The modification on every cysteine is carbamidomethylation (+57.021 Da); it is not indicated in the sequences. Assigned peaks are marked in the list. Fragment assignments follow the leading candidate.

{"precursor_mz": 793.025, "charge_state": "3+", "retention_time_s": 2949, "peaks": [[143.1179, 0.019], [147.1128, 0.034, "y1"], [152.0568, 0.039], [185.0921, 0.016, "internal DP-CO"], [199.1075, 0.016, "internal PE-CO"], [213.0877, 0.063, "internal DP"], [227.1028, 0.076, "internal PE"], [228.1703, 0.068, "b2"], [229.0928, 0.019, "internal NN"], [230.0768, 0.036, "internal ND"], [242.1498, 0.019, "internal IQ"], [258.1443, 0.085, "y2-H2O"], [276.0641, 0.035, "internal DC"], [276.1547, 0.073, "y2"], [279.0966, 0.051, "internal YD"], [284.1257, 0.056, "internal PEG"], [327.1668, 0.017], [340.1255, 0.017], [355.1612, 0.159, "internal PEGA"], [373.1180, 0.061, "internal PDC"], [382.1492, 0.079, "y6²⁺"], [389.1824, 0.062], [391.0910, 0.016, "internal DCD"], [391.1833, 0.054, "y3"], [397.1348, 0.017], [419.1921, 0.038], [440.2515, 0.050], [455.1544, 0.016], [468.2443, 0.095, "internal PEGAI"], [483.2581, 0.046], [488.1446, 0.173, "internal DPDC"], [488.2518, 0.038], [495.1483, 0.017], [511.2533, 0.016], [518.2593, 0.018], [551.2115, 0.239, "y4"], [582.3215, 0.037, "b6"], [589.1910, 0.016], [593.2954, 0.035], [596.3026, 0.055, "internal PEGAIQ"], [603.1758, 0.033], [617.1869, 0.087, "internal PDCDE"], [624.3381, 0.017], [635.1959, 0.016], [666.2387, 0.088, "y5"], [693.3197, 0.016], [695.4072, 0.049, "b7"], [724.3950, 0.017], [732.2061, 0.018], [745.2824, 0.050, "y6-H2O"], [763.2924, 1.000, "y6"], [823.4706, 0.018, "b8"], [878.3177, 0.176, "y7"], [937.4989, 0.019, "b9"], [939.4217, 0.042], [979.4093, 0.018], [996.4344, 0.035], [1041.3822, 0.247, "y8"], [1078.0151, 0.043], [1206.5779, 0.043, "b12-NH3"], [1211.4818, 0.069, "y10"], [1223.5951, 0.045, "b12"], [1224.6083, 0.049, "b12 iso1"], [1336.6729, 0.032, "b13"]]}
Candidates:
1. VKPEGAIQNNDGLYDPDCDEK - near certain, 99%
Mods: only the fixed ones
Theoretical neutral mass: 2376.0540 Da
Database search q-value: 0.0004
Protein: Epithelial cell adhesion molecule (EPCAM, F6R6Z6)
Protein positions: 79-99
Organism: Equus caballus
Precursor neutral mass: 2376.053 Da
Residues the ladder does not order: V1-K2, P3-A6, N10-D11

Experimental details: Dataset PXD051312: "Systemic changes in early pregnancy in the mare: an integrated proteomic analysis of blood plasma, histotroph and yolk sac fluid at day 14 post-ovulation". Sample: Equus caballus. The proteins underwent trypsin digestion. The peptide ions were fragmented by HCD.